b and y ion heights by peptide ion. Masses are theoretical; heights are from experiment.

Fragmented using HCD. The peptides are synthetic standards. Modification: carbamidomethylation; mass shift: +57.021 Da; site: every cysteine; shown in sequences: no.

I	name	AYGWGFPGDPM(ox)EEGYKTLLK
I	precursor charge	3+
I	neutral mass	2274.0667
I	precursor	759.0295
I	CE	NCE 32
MZ & height & assignment \\
147.113 & 74 & y(1) \\
235.108 & 159 & b(2) \\
260.197 & 82 & y(2) \\
292.129 & 120 & b(3) \\
373.281 & 37 & y(3) \\
474.329 & 55 & y(4) \\
478.208 & 35 & b(4) \\
535.230 & 53 & b(5) \\
602.424 & 29 & y(5) \\
614.318 & 9 & y(10)^2+ \\
662.844 & 375 & y(11)^2+ \\
682.298 & 47 & b(6) \\
720.358 & 28 & y(12)^2+ \\
748.869 & 39 & y(13)^2+ \\
797.395 & 999 & y(14)^2+ \\
822.508 & 71 & y(7) \\
870.929 & 68 & y(15)^2+ \\
899.440 & 105 & y(16)^2+ \\
951.551 & 45 & y(8) \\
1020.990 & 36 & y(18)^2+ \\
1080.594 & 39 & y(9) \\
1324.682 & 99 & y(11) \\
1593.783 & 24 & y(14) \\

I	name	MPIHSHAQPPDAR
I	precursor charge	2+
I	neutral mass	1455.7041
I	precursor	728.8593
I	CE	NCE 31
MZ & height & assignment \\
175.119 & 73 & y(1) \\
229.101 & 52 & b(2) \\
246.156 & 999 & y(2) \\
342.185 & 137 & b(3) \\
446.225 & 45 & y(8)^2+ \\
458.236 & 34 & y(4) \\
479.243 & 111 & b(4) \\
489.741 & 40 & y(9)^2+ \\
555.289 & 658 & y(5) \\
558.271 & 444 & y(10)^2+ \\
566.276 & 101 & b(5) \\
614.813 & 74 & y(11)^2+ \\
663.339 & 275 & y(12)^2+ \\
683.347 & 153 & y(6) \\
703.334 & 63 & b(6) \\
754.384 & 309 & y(7) \\
774.372 & 121 & b(7) \\
891.443 & 390 & y(8) \\
902.430 & 349 & b(8) \\
978.475 & 610 & y(9) \\
1115.534 & 277 & y(10) \\
1211.563 & 194 & b(11) \\
1228.618 & 117 & y(11) \\
1282.600 & 23 & b(12) \\

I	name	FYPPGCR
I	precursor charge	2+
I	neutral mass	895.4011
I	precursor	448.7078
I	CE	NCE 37
MZ & height & assignment \\
175.119 & 109 & y(1) \\
245.116 & 260 & y(4)^2+ \\
293.642 & 256 & y(5)^2+ \\
311.139 & 17 & b(2) \\
335.150 & 18 & y(2) \\
392.171 & 117 & y(3) \\
489.224 & 999 & y(4) \\
586.277 & 585 & y(5) \\
749.340 & 7 & y(6) \\

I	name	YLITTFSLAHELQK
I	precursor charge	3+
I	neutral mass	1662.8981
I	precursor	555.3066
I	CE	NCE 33
MZ & height & assignment \\
147.113 & 248 & y(1) \\
259.153 & 13 & y(4)^2+ \\
275.171 & 100 & y(2) \\
277.155 & 999 & b(2) \\
327.682 & 34 & y(5)^2+ \\
363.201 & 27 & y(6)^2+ \\
388.255 & 140 & y(3) \\
390.239 & 34 & b(3) \\
419.743 & 42 & y(7)^2+ \\
463.259 & 143 & y(8)^2+ \\
491.286 & 13 & b(4) \\
517.298 & 163 & y(4) \\
536.793 & 278 & y(9)^2+ \\
574.311 & 8 & b(10)^2+ \\
587.317 & 336 & y(10)^2+ \\
592.334 & 4 & b(5) \\
637.841 & 504 & y(11)^2+ \\
638.832 & 119 & b(11)^2+ \\
654.357 & 311 & y(5) \\
694.383 & 321 & y(12)^2+ \\
695.374 & 116 & b(12)^2+ \\
725.394 & 353 & y(6) \\
750.925 & 54 & y(13)^2+ \\
838.478 & 160 & y(7) \\
925.510 & 362 & y(8) \\
1072.579 & 202 & y(9) \\
1173.626 & 155 & y(10) \\
1274.674 & 75 & y(11) \\
1276.657 & 15 & b(11) \\

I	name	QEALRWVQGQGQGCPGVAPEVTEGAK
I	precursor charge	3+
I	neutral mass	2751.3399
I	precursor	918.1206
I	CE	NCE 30
MZ & height & assignment \\
147.113 & 71 & y(1) \\
258.108 & 45 & b(2) \\
275.171 & 57 & y(3) \\
505.262 & 145 & y(5) \\
577.806 & 259 & y(12)^2+ \\
598.331 & 140 & b(5) \\
604.330 & 117 & y(6) \\
627.323 & 61 & b(11)^2+ \\
691.352 & 413 & b(12)^2+ \\
719.863 & 58 & b(13)^2+ \\
830.425 & 762 & y(8) \\
883.478 & 212 & b(7) \\
901.463 & 677 & y(9) \\
1000.531 & 65 & y(10) \\
1011.537 & 332 & b(8) \\
1057.552 & 127 & y(11) \\
1068.558 & 70 & b(9) \\
1154.605 & 999 & y(12) \\
1196.617 & 130 & b(10) \\
1314.636 & 64 & y(13) \\
1371.657 & 62 & y(14) \\
1598.749 & 60 & b(14) \\

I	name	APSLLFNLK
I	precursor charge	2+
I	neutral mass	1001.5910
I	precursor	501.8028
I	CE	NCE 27
MZ & height & assignment \\
147.113 & 28 & y(1) \\
169.097 & 182 & b(2) \\
256.129 & 66 & b(3) \\
260.197 & 18 & y(2) \\
261.158 & 2 & y(4)^2+ \\
317.700 & 9 & y(5)^2+ \\
369.213 & 38 & b(4) \\
374.240 & 49 & y(3) \\
374.242 & 49 & y(6)^2+ \\
417.758 & 9 & y(7)^2+ \\
466.284 & 999 & y(8)^2+ \\
482.297 & 23 & b(5) \\
521.308 & 180 & y(4) \\
629.366 & 6 & b(6) \\
634.392 & 287 & y(5) \\
743.409 & 6 & b(7) \\
747.476 & 151 & y(6) \\
834.508 & 528 & y(7) \\
856.493 & 5 & b(8) \\
931.561 & 52 & y(8) \\